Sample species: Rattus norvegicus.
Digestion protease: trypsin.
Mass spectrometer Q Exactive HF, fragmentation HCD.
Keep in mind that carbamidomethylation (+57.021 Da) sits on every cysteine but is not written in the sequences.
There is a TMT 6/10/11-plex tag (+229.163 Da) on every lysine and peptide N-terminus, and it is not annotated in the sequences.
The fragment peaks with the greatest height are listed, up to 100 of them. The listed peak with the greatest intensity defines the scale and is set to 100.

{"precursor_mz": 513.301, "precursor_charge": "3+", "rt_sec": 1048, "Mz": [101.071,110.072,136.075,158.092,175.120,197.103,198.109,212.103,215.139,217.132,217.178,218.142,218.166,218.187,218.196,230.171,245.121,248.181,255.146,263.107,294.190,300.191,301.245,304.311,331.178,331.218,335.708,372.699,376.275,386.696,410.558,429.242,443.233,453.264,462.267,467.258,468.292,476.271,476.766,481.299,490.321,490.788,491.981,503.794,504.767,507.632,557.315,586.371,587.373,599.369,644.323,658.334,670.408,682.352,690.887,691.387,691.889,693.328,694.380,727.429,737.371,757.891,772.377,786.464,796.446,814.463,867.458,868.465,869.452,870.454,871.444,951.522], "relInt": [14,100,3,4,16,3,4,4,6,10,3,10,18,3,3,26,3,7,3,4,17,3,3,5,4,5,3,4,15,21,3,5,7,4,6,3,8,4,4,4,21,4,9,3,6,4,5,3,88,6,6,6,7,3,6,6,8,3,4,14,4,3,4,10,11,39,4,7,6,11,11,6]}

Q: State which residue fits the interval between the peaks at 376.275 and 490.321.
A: Gap 114.046: asparagine (N), residue mass 114.043.

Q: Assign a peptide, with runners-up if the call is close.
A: VNVGAGSHPNK
Assignment confidence: almost certain

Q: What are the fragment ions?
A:
| m/z | ion |
|---|---|
| 110.072 | Imm-H |
| 587.373 | y(3) |
| 814.463 | b(7) |
| 230.171 | intact tag |
| 490.321 | y(2) |
| 294.190 | y(3)(2+) |
| 376.275 | y(1) |
| 727.429 | b(6) |
| 796.446 | b(7)-H2O |
| 786.464 | a(7) |
| 670.408 | b(5) |
| 951.522 | b(8) |
| 599.369 | b(4) |
| 212.103 | int PN |
| 476.271 | b(8)(2+) |
| 301.245 | a(1) |
| 467.258 | b(8)-H2O(2+) |

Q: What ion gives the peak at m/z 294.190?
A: What appears at m/z 294.190 is y(3)(2+), namely the last 3 residues (PNK), charge 2+.

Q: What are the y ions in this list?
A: y1, y2 and y3.